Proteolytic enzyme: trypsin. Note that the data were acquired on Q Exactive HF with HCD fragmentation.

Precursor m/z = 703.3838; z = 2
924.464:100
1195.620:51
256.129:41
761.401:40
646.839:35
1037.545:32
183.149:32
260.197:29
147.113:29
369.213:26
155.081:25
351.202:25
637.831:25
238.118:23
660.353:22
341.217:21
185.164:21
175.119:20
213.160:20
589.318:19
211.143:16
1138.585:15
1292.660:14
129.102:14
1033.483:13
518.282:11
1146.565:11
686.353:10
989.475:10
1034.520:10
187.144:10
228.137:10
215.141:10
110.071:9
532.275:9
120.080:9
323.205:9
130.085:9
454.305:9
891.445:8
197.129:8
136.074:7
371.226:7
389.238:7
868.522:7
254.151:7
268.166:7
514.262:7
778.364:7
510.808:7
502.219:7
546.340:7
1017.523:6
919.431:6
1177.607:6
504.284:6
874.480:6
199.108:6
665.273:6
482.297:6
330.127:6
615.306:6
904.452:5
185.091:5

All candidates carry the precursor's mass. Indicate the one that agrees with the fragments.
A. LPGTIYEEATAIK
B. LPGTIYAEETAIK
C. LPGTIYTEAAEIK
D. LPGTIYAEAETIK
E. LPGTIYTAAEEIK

LPGTIYTAAEEIK, choice E. Matched fragment ions of the b and y series: 14 for A, 14 for B, 17 for C, 14 for D and 19 for E.

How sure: 99%
Annotation: {"924.46": "y8", "1195.62": "y11", "256.13": "internal PGT", "761.40": "y7", "646.84": "y12^2+", "1037.55": "y9", "183.15": "a2", "260.20": "y2", "147.11": "y1", "369.21": "b4", "155.08": "internal PG", "351.20": "b4-H2O", "637.83": "y12-H2O^2+", "238.12": "internal PGT-H2O", "660.35": "y6", "341.22": "a4", "589.32": "y5", "211.14": "b2", "1138.59": "y10", "1292.66": "y12", "129.10": "y1-H2O", "518.28": "y4", "1146.57": "b11", "532.28": "internal PGTIY", "130.09": "y1-NH3", "454.31": "a5", "136.07": "Imm-Y", "371.23": "y3-H2O", "389.24": "y3", "268.17": "b3", "1017.52": "b10", "1177.61": "y11-H2O", "482.30": "b5", "330.13": "internal AEE"}